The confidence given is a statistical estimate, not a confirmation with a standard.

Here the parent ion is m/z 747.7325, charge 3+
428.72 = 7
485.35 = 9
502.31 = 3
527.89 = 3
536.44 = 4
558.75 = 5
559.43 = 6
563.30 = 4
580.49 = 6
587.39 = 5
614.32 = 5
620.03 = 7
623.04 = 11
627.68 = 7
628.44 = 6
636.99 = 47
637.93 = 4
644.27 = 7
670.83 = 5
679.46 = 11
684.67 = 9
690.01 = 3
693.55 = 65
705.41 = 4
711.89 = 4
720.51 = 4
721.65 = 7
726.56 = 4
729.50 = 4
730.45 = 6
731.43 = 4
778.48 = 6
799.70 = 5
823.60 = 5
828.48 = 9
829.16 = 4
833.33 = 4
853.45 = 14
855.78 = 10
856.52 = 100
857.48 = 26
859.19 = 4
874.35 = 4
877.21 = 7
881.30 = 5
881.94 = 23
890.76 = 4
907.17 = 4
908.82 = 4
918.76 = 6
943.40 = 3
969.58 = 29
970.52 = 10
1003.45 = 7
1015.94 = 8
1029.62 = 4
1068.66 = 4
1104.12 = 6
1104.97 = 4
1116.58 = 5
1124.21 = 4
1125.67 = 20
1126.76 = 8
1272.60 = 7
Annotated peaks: 856.52 = y8 | 969.58 = y9 +I | 485.35 = y9^2 | 1068.66 = y10 +V | 1125.67 = y11 +G | 563.30 = y11^2 | 620.03 = y12^2 +L | 1003.45 = b9 | 1116.58 = b10 +L | 558.75 = b10^2 | 587.39 = b11^2 +G | 1272.60 = b12 +V | 636.99 = b12^2 | 693.55 = b13^2 +I | 855.78 = b16^2 +PDL | 1015.94 = b19^2 +TAF | 684.67 = b13-18^2 or b13-17^2 | 857.48 = y8 iso1 | 970.52 = y9 iso1 | 1126.76 = y11 iso1
Putative peptide: FHYGAAQDLLGVIPDLTAFGK(+8) (99%)
Molecular formula: C99[13C]6H157N23[15N]2O29
Calculated mass: 2240.1721 Da
Precursor error: +1.6 ppm
Bond coverage: 7 of 20
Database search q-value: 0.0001
Organism: Staphylococcus aureus
Neutral mass: 2240.176 Da

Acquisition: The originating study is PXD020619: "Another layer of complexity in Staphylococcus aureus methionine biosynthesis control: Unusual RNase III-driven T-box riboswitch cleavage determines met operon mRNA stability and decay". Organism of origin: Staphylococcus aureus subsp. aureus str. Newman. Protein cleavage by trypsin. Fragmentation was done with CID. Fragment tolerance: 0.5 m/z.